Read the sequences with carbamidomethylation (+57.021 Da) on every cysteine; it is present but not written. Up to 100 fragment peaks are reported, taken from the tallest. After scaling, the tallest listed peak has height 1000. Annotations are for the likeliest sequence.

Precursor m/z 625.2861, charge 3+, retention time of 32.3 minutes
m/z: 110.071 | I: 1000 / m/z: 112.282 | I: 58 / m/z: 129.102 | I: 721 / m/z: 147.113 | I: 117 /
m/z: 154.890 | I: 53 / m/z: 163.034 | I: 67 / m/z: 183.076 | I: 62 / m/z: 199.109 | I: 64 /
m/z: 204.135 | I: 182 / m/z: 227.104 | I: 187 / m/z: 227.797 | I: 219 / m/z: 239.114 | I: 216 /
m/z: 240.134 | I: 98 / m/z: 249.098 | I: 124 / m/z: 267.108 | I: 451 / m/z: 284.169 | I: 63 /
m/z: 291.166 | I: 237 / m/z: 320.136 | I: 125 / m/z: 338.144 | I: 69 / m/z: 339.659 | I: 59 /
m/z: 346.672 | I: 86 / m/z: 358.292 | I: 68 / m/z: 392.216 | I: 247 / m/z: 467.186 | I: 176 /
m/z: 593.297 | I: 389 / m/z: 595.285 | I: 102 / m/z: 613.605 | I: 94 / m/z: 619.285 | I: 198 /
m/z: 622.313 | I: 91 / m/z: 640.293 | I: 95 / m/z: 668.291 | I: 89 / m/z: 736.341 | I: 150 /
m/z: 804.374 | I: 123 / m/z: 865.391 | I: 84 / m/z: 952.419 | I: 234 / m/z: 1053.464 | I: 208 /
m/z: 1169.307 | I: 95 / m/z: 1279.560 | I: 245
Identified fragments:
- 147.113: y1+
- 204.135: y2+
- 291.166: y3+
- 392.216: y4+
- 622.313: y6+
- 736.341: y7+
- 865.391: y8+
- 952.419: y9+
- 1053.464: y10+
- 1279.560: y12+
- 640.293: y12++
- 804.374: y15++
- 267.108: b2+
- 338.144: b3+
- 467.186: b4+
- 595.285: b5+
- 346.672: b6++
- 129.102: y1-H2O+
- 249.098: b2-H2O+
- 320.136: b3-H2O+
- 668.291: b12-H2O++
- 239.114: a2+
- 619.285: precursor-H2O+++
- 199.109: int(PE-CO)
- 227.104: int(PE)
- 110.071: imm. H
Sequences that fit:
  HEAEKPETSENTETSGK - 0.99
Calculated monoisotopic mass: 1872.8337 Da
Error: +1.5 ppm
Matched intensity: 81%
Protein: LIM domain and actin-binding protein 1 (Lima1, Q9ERG0)
Organism: Mus musculus
Neutral mass: 1872.836 Da
Order not shown by the fragments: H1-E2, T12-E13

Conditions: Sample organism: Mus musculus. The protein sample was treated with trypsin for digestion. Run on Orbitrap Exploris 480, fragmented with HCD.